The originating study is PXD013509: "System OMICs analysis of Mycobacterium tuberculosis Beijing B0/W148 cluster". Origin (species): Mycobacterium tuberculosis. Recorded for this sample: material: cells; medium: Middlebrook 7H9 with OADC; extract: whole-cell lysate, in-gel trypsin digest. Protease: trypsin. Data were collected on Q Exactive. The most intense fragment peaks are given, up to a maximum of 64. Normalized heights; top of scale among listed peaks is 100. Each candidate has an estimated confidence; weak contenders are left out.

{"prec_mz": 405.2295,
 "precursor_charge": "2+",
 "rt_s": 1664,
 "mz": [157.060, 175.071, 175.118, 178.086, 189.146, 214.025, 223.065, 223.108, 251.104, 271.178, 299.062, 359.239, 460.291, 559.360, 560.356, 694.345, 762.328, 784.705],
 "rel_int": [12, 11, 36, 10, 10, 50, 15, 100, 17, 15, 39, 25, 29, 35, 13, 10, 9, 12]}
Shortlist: {"SYVTALR": "very high, 98%"}
PTMs: none
Calculated monoisotopic mass: 808.4443 Da
Explained intensity: 58%
Organism: Mycobacterium tuberculosis
Measured neutral mass: 808.444 Da
Fragment matches: 175.118 y1 | 359.239 y3 | 460.291 y4 | 559.360 y5 | 251.104 b2 | 271.178 y2-NH3 | 223.108 a2